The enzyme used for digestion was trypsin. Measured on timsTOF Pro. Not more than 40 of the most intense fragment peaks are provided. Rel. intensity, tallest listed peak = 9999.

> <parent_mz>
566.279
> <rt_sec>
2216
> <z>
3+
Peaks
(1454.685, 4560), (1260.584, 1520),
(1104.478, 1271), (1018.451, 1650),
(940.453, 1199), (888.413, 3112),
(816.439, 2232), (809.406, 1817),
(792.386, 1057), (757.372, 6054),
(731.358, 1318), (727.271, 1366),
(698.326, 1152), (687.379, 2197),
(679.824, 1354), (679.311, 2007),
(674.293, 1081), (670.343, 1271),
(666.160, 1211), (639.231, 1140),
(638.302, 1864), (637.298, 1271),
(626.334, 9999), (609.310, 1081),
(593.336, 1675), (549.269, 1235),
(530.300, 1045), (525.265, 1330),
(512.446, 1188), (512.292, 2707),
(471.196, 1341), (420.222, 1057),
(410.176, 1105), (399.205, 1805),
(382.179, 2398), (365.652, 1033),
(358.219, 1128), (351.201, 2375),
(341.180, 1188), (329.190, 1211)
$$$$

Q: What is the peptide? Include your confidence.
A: KNPPGVSEMMNLSHR
Assignment confidence: almost certain

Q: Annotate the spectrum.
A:
- 626.33: y_5
- 757.37: y_6
- 1454.69: y_13
- 888.41: y_7
- 512.29: y_4
- 382.18: y_3-NH3
- 351.20: internal-PPGV
- 679.31: y_12^2+
- 809.41: b_8
- 399.21: y_3
- 593.34: b_6
- 1260.58: y_11
- 1104.48: y_9
- 940.45: b_9
- 341.18: internal-PGVS
- 609.31: y_5-NH3
- 420.22: b_4-NH3
- 792.39: b_8-NH3

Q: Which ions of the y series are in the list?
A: y3, y4, y5, y6, y7, y9, y11, y12 and y13.

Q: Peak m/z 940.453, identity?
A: m/z 940.453 corresponds to b_9, i.e. the first 9 residues (KNPPGVSEM), charge 1+.

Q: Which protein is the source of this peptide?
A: LOW QUALITY PROTEIN: vitellogenin 3, phosvitinless (vtg3, A0A9Q9YLM5, Cyprinus carpio), residues 1027 to 1041 (shared; other genes: 15).

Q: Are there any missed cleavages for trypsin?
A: The missed-cleavage count is 1, with no cut after K1.